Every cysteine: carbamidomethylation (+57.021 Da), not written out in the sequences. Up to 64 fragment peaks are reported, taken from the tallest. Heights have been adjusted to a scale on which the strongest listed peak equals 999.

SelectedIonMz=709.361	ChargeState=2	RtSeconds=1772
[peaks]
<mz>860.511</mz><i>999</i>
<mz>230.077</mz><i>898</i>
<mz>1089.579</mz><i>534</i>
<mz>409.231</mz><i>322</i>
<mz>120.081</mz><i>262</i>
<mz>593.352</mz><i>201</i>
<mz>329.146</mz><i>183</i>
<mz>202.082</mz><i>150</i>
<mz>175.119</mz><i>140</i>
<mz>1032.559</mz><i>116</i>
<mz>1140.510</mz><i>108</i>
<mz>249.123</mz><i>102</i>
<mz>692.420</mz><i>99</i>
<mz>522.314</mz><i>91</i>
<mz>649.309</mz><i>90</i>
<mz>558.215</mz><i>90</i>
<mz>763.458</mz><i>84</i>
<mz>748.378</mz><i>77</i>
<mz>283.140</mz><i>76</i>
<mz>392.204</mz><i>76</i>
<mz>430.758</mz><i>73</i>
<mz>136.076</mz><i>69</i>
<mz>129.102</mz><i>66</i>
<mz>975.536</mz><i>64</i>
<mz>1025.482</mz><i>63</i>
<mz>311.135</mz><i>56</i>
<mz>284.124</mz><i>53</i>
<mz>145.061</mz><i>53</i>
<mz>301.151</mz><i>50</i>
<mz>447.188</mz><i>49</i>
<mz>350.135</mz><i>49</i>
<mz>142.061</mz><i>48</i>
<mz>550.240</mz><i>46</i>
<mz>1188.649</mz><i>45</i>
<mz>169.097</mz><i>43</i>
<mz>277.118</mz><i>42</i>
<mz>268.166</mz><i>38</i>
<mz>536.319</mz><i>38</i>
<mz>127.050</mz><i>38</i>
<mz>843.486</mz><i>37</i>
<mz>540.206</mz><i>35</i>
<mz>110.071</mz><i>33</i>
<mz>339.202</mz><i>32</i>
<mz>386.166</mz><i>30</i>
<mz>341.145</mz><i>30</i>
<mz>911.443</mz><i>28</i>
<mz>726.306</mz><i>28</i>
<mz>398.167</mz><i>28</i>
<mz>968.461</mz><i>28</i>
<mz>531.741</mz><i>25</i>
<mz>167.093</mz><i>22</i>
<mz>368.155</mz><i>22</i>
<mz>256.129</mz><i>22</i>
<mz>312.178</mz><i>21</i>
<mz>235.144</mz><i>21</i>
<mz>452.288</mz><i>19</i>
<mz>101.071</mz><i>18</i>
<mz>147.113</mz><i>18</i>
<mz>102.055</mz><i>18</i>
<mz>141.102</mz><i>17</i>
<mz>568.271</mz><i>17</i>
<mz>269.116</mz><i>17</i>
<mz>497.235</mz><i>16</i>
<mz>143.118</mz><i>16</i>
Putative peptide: GDGVGGDPAVALPHR, 99%
Explained intensity: 76%
Protein: Protein ERGIC-53 (LMAN1, P49257)
Taxon: Homo sapiens
Precursor neutral mass: 1416.707 Da
Fragment annotation:
mz,ion
860.511,y8
230.077,b3
1089.579,y11
409.231,y3
593.352,y5
329.146,b4
202.082,a3
175.119,y1
1032.559,y10
692.420,y6
522.314,y4
558.215,b7
763.458,y7
392.204,y3-NH3
430.758,y8++
975.536,y9
311.135,b4-H2O
284.124,int. DPA
145.061,a2
301.151,a4
1188.649,y12
169.097,int. PA
268.166,int. PAV
843.486,y8-NH3
540.206,b7-H2O
110.071,H immonium
339.202,int. PAVA
386.166,b5
341.145,int. GDPA
726.306,b9
368.155,b5-H2O
312.178,y2
452.288,int. PAVAL
141.102,int. PA-CO

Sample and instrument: The sample under study is from Homo sapiens. Recorded for this sample: clinical group: histologically normal; time: adult; material: liver; extract: basic reversed-phase peptide fractionation; method: basic reversed-phase fractionation, LTQ Orbitrap Velos; fraction: 22. The proteins underwent trypsin digestion. Which fragmentation method? HCD.